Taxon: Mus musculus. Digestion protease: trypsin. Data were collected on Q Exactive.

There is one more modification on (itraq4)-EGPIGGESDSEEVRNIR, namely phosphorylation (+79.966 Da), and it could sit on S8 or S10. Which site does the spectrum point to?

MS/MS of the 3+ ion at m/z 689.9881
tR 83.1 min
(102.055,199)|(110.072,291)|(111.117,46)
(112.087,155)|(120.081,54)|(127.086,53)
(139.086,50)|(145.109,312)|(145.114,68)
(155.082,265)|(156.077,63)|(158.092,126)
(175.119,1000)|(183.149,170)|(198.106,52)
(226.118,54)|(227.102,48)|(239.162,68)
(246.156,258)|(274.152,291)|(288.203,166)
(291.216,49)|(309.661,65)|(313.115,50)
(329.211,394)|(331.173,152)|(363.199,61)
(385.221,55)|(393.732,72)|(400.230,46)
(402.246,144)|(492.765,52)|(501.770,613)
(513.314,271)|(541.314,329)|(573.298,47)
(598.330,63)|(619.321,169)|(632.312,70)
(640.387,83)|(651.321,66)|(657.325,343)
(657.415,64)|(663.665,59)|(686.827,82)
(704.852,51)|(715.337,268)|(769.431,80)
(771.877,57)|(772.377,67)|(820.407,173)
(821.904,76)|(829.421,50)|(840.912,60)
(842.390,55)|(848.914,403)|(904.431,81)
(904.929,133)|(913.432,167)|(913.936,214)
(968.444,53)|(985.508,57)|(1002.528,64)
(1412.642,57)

Site = S8; peptide = (itraq4)-EGPIGGES(ph)DSEEVRNIR. Placement on S8 fits y8(2+) at 501.770 and y8 at 1002.528; placement on S10 does not.

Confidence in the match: secure
Interpreted peaks:
102.055,immonium E
112.087,immonium R-NH3
127.086,int GP-CO
145.109,cleaved tag
155.082,int GP
158.092,y1-NH3
175.119,y1
246.156,a1
274.152,b1
288.203,y2
329.211,y5(2+)
331.173,b2
385.221,y3-NH3
393.732,y6(2+)
400.230,a3
402.246,y3
492.765,y8-H2O(2+)
501.770,y8(2+)
513.314,a4
541.314,b4
598.330,b5
640.387,y5-NH3
657.325,p-H3PO4(3+)
657.415,y5
686.827,y12-H3PO4(2+)
715.337,y13-H3PO4(2+)
769.431,y6-NH3
771.877,y14-H3PO4(2+)
772.377,y14-H3PO4(2+)+i
820.407,y15-H3PO4(2+)
848.914,y16-H3PO4(2+)
968.444,b9-H3PO4
985.508,y8-NH3
1002.528,y8
1412.642,b13-H3PO4